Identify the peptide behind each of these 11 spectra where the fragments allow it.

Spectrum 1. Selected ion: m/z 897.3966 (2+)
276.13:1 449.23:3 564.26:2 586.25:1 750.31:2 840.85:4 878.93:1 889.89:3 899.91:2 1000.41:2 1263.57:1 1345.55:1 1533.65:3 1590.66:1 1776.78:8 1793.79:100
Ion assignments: 449.23 is y5, 586.25 is y6 +D[+21.9819], 1000.41 is y9 +NHY, 1533.65 is y13, 840.85 is y14++ +F, 1345.55 is b10, 1590.66 is b13 +GST, 1793.79 is p
Shortlist:
  IFYNQQNHYDGSTGK and a sodium ion in place of a proton (+21.982 Da), position not fixed by the fragments (0.40)

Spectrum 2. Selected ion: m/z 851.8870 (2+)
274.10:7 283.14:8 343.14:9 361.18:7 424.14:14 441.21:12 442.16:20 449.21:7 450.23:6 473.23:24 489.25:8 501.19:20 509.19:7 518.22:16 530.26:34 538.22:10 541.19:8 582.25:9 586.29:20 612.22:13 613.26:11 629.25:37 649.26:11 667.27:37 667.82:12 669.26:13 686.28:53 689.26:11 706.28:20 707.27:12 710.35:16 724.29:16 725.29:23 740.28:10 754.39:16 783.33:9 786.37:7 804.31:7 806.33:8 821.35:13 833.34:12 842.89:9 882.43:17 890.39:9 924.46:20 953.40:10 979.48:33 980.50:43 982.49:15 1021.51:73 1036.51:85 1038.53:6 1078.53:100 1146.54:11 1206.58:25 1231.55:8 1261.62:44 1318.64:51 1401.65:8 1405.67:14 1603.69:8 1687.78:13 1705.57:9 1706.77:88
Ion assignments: 473.23 is y5, 530.26 is y6 +G, 882.43 is y10, 979.48 is y11 +P, 1036.51 is y12 +G, 1261.62 is y14 +PQ, 1318.64 is y15 +G, 710.35 is y16++ +T, 442.16 is b5, 667.27 is b7 +PQ, 724.29 is b8 +G, 821.35 is b9 +P, 1146.54 is y13-H2O, 1401.65 is y16-H2O, 424.14 is b5-H2O, 649.26 is b7-H2O, 706.28 is b8-H2O, 707.27 is b8-NH3, 804.31 is b9-NH3, 842.89 is p-H2O++
Shortlist:
  N[-17.0265]GETGPQGPPGPTGPGGDK (0.40)

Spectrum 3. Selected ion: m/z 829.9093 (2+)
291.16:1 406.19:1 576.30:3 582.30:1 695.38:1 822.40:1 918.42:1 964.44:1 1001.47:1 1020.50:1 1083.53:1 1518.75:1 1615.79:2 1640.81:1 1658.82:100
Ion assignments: 291.16 is y3 +SGK, 406.19 is y4 +D, 576.30 is y6 +GL, 964.44 is y9 +SWD, 1518.75 is y14, 582.30 is b5, 695.38 is b6 +I, 1083.53 is b9 +SWD, 1658.82 is p
Shortlist:
  [+26.0157]-NRPTSISWDGLDSGK (0.35)

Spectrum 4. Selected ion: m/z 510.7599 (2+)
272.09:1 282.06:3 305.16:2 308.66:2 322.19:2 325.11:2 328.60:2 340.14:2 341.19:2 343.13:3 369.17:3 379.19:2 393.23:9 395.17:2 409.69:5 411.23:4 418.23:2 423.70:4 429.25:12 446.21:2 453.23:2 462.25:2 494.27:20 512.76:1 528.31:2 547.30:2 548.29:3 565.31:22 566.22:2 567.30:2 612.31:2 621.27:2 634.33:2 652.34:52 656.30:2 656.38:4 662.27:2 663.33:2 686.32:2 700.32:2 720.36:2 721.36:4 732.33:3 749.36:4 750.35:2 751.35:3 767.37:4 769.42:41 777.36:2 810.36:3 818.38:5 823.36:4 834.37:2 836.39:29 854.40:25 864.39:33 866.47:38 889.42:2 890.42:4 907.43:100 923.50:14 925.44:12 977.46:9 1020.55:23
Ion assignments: 322.19 is y2 +FR, 393.23 is y3 +A, 494.27 is y4 +T, 565.31 is y5 +A, 652.34 is y6 +S, 749.36 is y7 +N[-17.0265], 836.39 is y8 +S, 907.43 is y9 +A, 369.17 is b4, 305.16 is y2-NH3, 547.30 is y5-H2O, 634.33 is y6-H2O, 732.33 is y7-NH3, 818.38 is y8-H2O, 409.69 is y8-H2O++, 889.42 is y9-H2O, 272.09 is SN[-17.0265]S internal, 343.13 is ASN[-17.0265]S internal
Shortlist:
  IASN[-17.0265]SATAFR (0.75)

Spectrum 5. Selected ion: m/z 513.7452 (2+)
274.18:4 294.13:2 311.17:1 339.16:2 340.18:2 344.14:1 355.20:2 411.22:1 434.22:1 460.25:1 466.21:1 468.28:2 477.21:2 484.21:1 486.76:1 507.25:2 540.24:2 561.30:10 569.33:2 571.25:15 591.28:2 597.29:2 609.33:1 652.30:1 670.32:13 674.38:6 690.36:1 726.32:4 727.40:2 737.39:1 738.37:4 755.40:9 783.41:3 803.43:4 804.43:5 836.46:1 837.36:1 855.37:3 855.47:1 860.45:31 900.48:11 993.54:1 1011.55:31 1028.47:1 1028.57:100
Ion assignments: 484.21 is y4, 571.25 is y5 +S, 670.32 is y6 +V, 783.41 is y7 +I, 466.21 is y4-H2O, 652.30 is y6-H2O, 339.16 is b3-H2O
Shortlist:
  ENIVSEQAH (0.90)
Molecular formula: C42H67N13O17; Error: -1.9 ppm; Explained intensity: 12%; Cleavages seen: 4 of 8

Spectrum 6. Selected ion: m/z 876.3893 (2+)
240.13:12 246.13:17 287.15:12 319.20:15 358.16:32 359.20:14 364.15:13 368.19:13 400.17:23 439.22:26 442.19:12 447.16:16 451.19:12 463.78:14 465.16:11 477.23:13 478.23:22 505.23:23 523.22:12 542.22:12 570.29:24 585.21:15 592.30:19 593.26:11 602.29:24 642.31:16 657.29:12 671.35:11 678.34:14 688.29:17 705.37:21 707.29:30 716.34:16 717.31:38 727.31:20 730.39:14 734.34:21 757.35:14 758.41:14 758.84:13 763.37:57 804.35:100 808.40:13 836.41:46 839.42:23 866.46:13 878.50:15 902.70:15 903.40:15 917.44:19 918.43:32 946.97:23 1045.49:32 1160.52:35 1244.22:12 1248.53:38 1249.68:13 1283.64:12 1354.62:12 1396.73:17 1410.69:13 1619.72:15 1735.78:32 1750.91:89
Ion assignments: 439.22 is y3 +YEK, 602.29 is y4 +Y, 717.31 is y5 +D, 804.35 is y6 +S, 917.44 is y7 +L, 1045.49 is y8 +Q, 1160.52 is y9 +D, 358.16 is b3 +LQ[+0.9840]D, 505.23 is b4 +F, 707.29 is b6 +SD, 477.23 is a4, 465.16 is DFSD internal
Shortlist:
  LQ[+0.9840]DFSDQLSDYYEK (0.95)
Molecular formula: C78H110N16O30; Error: +3.8 ppm; Explained intensity: 28%; Cleavages seen: 9 of 13

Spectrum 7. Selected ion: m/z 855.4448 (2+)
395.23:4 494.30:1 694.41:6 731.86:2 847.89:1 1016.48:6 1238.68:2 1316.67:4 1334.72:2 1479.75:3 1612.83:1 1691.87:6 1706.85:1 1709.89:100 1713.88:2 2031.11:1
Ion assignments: 395.23 is y3 +FTK, 494.30 is y4 +V, 694.41 is y6 +SI, 1334.72 is y12, 1016.48 is b9, 731.86 is b13++, 1316.67 is y12-H2O, 1709.89 is p
Shortlist:
  VFEGNRPTN[+0.9840]SIVFTK (0.70)
  VFEGN[+0.9840]RPTNSIVFTK (0.20)

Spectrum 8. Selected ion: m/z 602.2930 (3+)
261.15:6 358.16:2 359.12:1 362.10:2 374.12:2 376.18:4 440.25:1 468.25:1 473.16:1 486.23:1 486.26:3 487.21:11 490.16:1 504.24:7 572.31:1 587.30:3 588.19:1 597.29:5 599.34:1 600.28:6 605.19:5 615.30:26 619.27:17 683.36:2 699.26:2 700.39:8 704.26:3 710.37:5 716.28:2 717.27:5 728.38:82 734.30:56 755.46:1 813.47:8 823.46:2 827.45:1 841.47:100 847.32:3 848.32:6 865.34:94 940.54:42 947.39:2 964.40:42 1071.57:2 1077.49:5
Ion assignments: 261.15 is y2 +NK, 376.18 is y3 +N[+0.9840], 504.24 is y4 +Q, 619.27 is y5 +D, 734.30 is y6 +D, 865.34 is y7 +M, 964.40 is y8 +V, 1077.49 is y9 +L, 486.26 is b4, 615.30 is b5 +E, 728.38 is b6 +I, 841.47 is b7 +L, 940.54 is b8 +V, 1071.57 is b9 +M, 486.23 is y4-H2O, 716.28 is y6-H2O, 717.27 is y6-NH3, 847.32 is y7-H2O, 848.32 is y7-NH3, 947.39 is y8-NH3, 468.25 is b4-H2O, 597.29 is b5-H2O, 710.37 is b6-H2O, 823.46 is b7-H2O, 587.30 is a5, 700.39 is a6, 813.47 is a7, 358.16 is LED internal, 362.10 is MDD internal, 374.12 is EDE internal, 473.16 is DQN[+0.9840]N internal, 490.16 is MDDQ internal
Shortlist:
  KLEDEILVMDDQN[+0.9840]NK (0.75)
  KLEDEILVMDDQNN[+0.9840]K (0.25)

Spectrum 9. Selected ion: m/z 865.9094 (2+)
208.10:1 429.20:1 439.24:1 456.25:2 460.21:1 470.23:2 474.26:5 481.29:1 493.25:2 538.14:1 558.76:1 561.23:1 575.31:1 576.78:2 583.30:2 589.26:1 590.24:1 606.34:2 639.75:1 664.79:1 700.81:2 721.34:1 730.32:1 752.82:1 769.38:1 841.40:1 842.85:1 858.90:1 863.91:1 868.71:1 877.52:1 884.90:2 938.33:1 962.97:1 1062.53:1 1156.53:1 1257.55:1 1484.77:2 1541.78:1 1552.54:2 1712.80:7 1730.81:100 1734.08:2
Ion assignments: nothing assigned
Shortlist: no peptide assigned

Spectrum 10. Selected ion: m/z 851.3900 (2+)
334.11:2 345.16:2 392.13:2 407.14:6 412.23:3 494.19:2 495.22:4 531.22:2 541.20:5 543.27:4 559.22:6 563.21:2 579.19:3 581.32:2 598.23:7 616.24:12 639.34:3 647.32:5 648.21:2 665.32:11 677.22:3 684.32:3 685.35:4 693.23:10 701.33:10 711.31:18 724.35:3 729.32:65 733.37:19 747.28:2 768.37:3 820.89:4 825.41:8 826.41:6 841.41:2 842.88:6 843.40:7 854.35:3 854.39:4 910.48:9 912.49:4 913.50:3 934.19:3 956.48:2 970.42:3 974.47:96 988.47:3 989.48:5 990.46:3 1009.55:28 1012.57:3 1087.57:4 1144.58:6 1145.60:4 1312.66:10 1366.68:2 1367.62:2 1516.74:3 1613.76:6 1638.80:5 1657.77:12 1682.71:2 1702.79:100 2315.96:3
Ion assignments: 581.32 is y5, 912.49 is y8 +PPH, 1009.55 is y9 +P, 1366.68 is y13, 407.14 is b3 +C[+119.0041]LA, 579.19 is b5 +DG, 693.23 is b6 +N, 842.88 is p-NH3++
Shortlist:
  C[+119.0041]LADGNPPPHFSISK (0.40)

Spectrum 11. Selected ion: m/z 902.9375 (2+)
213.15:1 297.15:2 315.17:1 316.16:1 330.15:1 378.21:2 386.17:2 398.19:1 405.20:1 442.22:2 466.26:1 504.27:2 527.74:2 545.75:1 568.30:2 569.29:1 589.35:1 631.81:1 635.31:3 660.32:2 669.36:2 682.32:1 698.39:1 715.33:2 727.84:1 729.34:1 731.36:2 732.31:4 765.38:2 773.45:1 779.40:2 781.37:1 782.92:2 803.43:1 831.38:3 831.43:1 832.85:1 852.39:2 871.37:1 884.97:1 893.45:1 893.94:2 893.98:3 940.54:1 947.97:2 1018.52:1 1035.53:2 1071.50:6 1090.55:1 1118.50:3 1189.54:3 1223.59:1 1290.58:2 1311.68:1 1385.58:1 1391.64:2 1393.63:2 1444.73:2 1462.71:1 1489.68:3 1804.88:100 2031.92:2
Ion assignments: 405.20 is y3 +EEK, 504.27 is y4 +V, 635.31 is y5 +M, 1090.55 is y9, 1391.64 is y12 +GEN[+0.9840], 715.33 is b7, 1071.50 is b10 +QVE, 765.38 is b14++, 527.74 is b10-NH3++, 893.94 is p-H2O++, 1804.88 is p
Shortlist:
  RGSIGEN[+0.9840]QVEVMVEEK (0.75)

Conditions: Origin (species): Homo sapiens. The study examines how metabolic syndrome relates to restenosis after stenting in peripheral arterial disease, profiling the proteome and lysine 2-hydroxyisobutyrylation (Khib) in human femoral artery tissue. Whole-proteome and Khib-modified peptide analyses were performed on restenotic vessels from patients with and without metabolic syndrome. Digest: trypsin. Recorded on timsTOF Pro. Fragment peaks have been charge-reduced to 1+ wherever their charge could be determined.